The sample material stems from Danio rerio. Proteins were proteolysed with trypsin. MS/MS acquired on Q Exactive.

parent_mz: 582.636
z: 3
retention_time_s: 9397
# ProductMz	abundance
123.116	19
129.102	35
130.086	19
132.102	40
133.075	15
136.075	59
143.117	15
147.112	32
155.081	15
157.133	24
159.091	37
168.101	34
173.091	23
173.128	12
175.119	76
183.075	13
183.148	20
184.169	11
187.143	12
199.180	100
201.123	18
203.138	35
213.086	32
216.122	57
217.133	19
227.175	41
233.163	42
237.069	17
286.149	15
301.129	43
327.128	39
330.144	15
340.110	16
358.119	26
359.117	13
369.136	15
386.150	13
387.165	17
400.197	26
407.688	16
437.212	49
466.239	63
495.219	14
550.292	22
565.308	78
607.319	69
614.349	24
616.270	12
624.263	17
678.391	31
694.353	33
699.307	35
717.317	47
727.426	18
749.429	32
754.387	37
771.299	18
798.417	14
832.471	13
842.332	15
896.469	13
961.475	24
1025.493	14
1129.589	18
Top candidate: LIPDNPAEM[Oxidation]ALVYQR (0.99)
Neutral mass: 1744.886 Da; Order not fixed by the main ion series: P3-E8, Y13-Q14
Annotated peaks:
136.075: imm. Y
175.119: y1
199.180: a2
227.175: b2
286.149: y2-17
327.128: internal-PDN
466.239: y3
495.219: internal-PDNPA
565.308: y4
624.263: internal-PDNPAE
678.391: y5
749.429: y6
832.471: y7-64
896.469: y7